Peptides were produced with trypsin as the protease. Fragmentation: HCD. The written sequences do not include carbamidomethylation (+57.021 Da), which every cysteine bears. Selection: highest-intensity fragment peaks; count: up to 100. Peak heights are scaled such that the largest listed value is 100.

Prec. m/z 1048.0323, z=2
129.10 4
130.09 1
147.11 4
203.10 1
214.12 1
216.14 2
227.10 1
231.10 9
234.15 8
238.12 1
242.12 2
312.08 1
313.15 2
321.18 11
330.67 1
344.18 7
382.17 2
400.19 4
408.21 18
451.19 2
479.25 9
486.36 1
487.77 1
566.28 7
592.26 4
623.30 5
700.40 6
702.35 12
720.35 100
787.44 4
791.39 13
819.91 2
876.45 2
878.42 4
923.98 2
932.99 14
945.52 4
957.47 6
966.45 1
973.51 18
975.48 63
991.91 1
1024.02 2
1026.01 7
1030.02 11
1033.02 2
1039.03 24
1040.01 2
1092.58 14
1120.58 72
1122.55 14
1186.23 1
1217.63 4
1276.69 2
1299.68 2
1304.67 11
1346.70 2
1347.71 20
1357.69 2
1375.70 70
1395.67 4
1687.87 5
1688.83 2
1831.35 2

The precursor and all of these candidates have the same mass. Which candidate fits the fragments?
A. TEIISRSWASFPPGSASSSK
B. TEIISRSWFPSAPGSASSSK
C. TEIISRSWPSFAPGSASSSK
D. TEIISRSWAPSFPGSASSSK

B = TEIISRSWFPSAPGSASSSK. Matched fragment ions of the b and y series: 20 for A, 26 for B, 22 for C and 20 for D.

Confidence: high
Marked peaks:
ion	m/z
y1 +K	147.11
y2 +S	234.15
y3 +S	321.18
y4 +S	408.21
y5 +A	479.25
y6 +S	566.28
y7 +G	623.30
y8 +P	720.35
y9 +A	791.39
y10 +S	878.42
y11 +P	975.48
y12 +F	1122.55
y14 +SW	1395.67
y16^2+ +SR	819.91
y17^2+ +I	876.45
y18^2+ +I	932.99
b2 +TE	231.10
b3 +I	344.18
b6 +ISR	700.40
b7 +S	787.44
b8 +W	973.51
b9 +F	1120.58
b10 +P	1217.63
b11 +S	1304.67
b12 +A	1375.70
b16	1687.87
y1-H2O	129.10
y1-NH3	130.09
y2-H2O	216.14
y8-H2O	702.35
y11-H2O	957.47
y18-H2O^2+	923.98
b12-H2O	1357.69
a2	203.10
a8	945.52
a9	1092.58
a12	1347.71
p-H2O^2+	1039.03
int. PGS	242.12
int. SAPG	313.15
int. PGSAS	400.19